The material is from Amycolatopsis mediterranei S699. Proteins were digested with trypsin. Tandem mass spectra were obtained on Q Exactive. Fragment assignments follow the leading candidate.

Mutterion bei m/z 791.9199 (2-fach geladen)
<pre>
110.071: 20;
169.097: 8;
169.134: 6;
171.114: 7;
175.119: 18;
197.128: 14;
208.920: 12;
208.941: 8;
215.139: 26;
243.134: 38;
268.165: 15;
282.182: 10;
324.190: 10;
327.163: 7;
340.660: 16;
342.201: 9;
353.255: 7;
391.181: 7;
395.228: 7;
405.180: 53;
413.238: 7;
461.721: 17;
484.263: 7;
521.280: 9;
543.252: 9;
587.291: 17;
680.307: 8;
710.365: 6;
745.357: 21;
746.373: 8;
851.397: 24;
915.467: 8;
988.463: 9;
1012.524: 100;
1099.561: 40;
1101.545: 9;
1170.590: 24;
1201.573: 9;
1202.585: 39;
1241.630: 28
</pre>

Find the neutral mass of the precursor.
1581.825 Da [(m/z − 1.00728) × 2].

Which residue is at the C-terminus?
Arginine, i.e. R.

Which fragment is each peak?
[(175.119, "y1 +R"), (587.291, "y4 +PEW"), (745.357, "y6 +GT"), (915.467, "y8 +GL"), (1012.524, "y9 +P"), (1099.561, "y10 +S"), (1170.590, "y11 +A"), (1241.630, "y12 +A"), (243.134, "b2 +EI"), (342.201, "b3 +V"), (413.238, "b4 +A"), (324.190, "b3-H2O"), (395.228, "b4-H2O"), (215.139, "a2"), (171.114, "int VA"), (268.165, "int PGL")]

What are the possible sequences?
EIVAASPGLGTPEWR
How sure: 0.90

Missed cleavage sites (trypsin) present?
The peptide contains none.

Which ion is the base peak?
That's y9 at m/z 1012.524, in other words the last 9 residues (PGLGTPEWR), charge 1+.